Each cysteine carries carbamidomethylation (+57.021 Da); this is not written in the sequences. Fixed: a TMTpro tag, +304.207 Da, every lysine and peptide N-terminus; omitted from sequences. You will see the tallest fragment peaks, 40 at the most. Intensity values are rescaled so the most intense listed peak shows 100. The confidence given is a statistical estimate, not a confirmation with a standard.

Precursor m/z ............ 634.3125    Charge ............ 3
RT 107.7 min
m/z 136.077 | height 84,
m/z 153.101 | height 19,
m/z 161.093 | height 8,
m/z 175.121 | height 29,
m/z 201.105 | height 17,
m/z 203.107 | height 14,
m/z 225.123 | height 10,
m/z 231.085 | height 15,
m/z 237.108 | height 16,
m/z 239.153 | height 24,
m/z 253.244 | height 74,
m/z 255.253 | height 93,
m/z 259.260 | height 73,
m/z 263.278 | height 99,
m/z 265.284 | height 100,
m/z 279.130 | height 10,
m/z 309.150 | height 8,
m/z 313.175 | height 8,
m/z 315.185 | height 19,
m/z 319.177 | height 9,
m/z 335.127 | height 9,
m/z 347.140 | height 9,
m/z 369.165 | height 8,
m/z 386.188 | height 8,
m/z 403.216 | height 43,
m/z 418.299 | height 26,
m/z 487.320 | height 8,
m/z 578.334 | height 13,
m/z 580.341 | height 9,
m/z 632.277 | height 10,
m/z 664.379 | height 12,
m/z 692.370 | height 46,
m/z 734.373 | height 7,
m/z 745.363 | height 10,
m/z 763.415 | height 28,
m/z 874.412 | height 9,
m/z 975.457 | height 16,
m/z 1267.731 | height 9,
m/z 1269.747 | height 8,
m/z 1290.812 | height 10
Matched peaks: immonium Y = 136.08 | b_3 = 692.37 | y_3 = 403.22 | y_1 = 175.12 | b_4 = 763.42 | b_1 = 418.30 | y_8 = 975.46 | b_2 = 578.33 | a_3 = 664.38 | y_6 = 745.36 | y_5 = 632.28 | y_7 = 874.41 | y_3-NH3 = 386.19
Match: ICNAYTELNDPMR (99%)
Chemical formula: C74[13C]7H130N20[15N]2O26S2; Mass error: +0.7 ppm; Share of listed intensity explained: 33%; Organism: Cricetulus griseus; Peptide ends: one end was not made by the enzyme

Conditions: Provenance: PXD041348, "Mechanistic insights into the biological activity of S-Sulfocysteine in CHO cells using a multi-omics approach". This one is from Cricetulus griseus. Experimental condition: run type: fraction series; strain: CHO-K1 GS; material: cells; extract: tryptic peptides, high pH reversed-phase fraction; fraction: fraction 2. The enzyme used for digestion was trypsin. MS used: timsTOF Pro.